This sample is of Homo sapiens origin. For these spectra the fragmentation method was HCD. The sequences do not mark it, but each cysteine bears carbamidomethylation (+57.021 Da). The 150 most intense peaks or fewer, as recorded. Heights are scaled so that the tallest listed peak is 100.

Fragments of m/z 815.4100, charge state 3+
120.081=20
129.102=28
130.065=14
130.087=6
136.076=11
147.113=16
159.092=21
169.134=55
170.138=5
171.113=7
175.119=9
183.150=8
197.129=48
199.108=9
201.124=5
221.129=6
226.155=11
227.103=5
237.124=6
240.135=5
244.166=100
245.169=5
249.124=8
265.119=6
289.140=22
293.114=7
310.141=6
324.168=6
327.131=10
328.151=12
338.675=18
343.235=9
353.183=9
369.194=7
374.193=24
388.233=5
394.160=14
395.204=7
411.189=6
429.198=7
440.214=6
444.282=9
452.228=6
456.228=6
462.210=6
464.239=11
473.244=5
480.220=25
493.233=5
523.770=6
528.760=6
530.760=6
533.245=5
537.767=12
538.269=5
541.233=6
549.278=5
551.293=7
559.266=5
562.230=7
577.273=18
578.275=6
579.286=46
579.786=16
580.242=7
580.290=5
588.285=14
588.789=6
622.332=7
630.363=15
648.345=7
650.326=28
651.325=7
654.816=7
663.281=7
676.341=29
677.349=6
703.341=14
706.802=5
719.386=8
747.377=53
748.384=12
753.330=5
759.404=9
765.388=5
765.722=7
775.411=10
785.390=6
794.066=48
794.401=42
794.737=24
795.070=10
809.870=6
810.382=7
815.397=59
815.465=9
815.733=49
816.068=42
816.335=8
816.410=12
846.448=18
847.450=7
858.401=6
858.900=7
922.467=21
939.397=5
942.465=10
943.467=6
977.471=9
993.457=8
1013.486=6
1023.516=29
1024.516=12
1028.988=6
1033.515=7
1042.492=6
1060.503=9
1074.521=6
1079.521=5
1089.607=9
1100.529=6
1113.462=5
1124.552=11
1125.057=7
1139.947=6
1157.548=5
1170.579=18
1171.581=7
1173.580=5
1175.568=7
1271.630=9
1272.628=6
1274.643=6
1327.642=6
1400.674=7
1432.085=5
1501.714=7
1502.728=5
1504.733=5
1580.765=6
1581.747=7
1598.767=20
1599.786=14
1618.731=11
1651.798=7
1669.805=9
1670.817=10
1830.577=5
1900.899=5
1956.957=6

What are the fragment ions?
y2+ (244.166); a2+ (169.134); b2+ (197.129); int. PSASHV (579.286); y8+ (1023.516); b7+ (676.341); y1-H2O+ (129.102); int. PSASH (480.220); imm(W) (159.092); y7+ (922.467); imm(F) (120.081); y13+ (1598.767); b9+ (846.448); y9+ (1170.579); b7++ (338.675); int. PPSASH (577.273); y1+ (147.113); y5+ (630.363); int. TYE (394.160); int. PTE (328.151); y8+ M+1 (1024.516); imm(Y) (136.076); y2-H2O+ (226.155); y20++ (1124.552); b8+ (775.411); y14+ M+1 (1670.817); int. PT (199.108); y14+ (1669.805); y4+ (444.282); y6+ (759.404); y3+ (343.235); int. PPSA (353.183); y10+ (1271.630); int. TF (249.124); y12+ (1501.714); int. PTET (429.198); int. VA (171.113); y20++ M+1 (1125.057); y14-H2O+ (1651.798); y9+ M+1 (1171.581); a7+ (648.345); y13-NH3+ (1581.747); y11+ (1400.674); int. ASHV (395.204); b9+ M+1 (847.450); int. YE (293.114); int. TYEW (580.242); y10+ M+1 (1272.628); b7+ M+1 (677.349); int. PPSAS (440.214); int. PPSASH M+1 (578.275); b13+ (1274.643); int. PTE-H2O (310.141); b19-H2O++ (1042.492); int. TF-CO (221.129); int. TY-CO (237.124); int. TY (265.119); y13-H2O+ (1580.765); int. SHV (324.168); y1-NH3+ (130.087); int. FTYE (541.233); a2+ M+1 (170.138); y2+ M+1 (245.169); y12+ M+1 (1502.728); b12+ (1173.580); int. TV (201.124); b15-H2O+ (1504.733); int. PSASHV M+1 (580.290)

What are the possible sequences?
VPPSASHVAPTETFTYEWTVPK
Match confidence: high, 99%
Close rivals: none

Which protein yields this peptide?
Ceruloplasmin (CP, P00450), residues 502 to 523.

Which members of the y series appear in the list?
y1, y2, y3, y4, y5, y6, y7, y8, y9, y10, y11, y12, y13, y14 and y20.

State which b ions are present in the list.
b2, b7, b8, b9, b12 and b13.